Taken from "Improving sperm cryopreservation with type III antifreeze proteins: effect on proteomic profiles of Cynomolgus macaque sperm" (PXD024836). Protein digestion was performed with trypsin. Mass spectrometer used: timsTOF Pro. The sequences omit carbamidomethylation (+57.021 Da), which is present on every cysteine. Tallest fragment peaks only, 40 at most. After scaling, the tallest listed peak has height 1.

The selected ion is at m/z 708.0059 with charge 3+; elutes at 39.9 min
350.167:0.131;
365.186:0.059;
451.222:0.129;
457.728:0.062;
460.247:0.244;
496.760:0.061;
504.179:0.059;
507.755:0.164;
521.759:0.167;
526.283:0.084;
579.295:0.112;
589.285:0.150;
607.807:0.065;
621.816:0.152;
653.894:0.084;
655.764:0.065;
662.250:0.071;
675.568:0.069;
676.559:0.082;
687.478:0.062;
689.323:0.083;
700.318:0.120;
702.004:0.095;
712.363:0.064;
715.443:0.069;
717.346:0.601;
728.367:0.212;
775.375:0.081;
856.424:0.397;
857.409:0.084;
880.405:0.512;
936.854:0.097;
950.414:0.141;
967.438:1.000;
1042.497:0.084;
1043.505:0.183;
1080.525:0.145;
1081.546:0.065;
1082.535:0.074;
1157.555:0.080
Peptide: KPNQPYQWLSYQEVADR
P(correct): 99%
Molecular formula: C96H140N26O29 | Calculated monoisotopic mass: 2121.0280 Da | Error: -15.1 ppm | Share of listed intensity explained: 71% | Observed mass: 2120.996 Da
What each peak is: 967.438 y8, 717.346 y6, 880.405 y7, 856.424 b7, 460.247 y4, 728.367 b6, 521.759 b8^2, 621.816 b10^2, 589.285 y5, 1080.525 y9, 950.414 y8-NH3, 350.167 y6-H2O^2, 451.222 b4-NH3, 700.318 y6-NH3, 702.004 precursor-H2O^3, 1042.497 b8, 689.323 y11-NH3^2, 775.375 internal-PYQWLS